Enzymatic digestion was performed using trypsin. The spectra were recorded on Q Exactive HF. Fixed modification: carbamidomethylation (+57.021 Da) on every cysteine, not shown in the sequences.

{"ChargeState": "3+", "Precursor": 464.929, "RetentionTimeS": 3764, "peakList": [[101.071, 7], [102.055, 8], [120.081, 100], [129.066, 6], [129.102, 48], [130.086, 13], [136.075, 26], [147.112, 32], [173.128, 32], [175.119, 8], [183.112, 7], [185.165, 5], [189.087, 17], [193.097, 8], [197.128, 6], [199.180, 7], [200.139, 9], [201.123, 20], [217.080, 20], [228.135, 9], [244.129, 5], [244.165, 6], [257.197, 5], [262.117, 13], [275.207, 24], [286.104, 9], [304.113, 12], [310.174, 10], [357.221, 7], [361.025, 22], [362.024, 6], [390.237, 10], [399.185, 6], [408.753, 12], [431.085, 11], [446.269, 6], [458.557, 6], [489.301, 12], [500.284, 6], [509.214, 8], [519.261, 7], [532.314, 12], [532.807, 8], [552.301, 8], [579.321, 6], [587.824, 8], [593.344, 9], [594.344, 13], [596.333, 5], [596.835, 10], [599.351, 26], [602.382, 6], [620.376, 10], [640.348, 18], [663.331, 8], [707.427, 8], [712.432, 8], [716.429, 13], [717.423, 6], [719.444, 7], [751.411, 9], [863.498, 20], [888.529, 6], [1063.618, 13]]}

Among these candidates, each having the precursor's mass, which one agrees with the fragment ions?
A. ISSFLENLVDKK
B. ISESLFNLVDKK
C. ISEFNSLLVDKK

B: ISESLFNLVDKK. In terms of matched b and y ions, the counts are 9 for A, 12 for B and 10 for C.

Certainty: confident
Peak identities:
| m/z | ion |
|---|---|
| 102.055 | imm(E) |
| 120.081 | imm(F) |
| 129.102 | y1-H2O |
| 130.086 | y1-NH3 |
| 147.112 | y1 |
| 173.128 | a2 |
| 183.112 | b2-H2O |
| 189.087 | internal-SE-CO |
| 200.139 | internal-NL-CO |
| 201.123 | b2 |
| 217.080 | internal-SE |
| 228.135 | internal-NL |
| 244.129 | internal-DK |
| 257.197 | y2-H2O |
| 262.117 | internal-FN |
| 275.207 | y2 |
| 286.104 | internal-SES-H2O |
| 304.113 | internal-SES |
| 390.237 | y3 |
| 399.185 | b4-H2O |
| 489.301 | y4 |
| 532.314 | y9++ |
| 587.824 | y10-H2O++ |
| 596.835 | y10++ |
| 602.382 | y5 |
| 640.348 | y11++ |
| 716.429 | y6 |
| 863.498 | y7 |
| 1063.618 | y9 |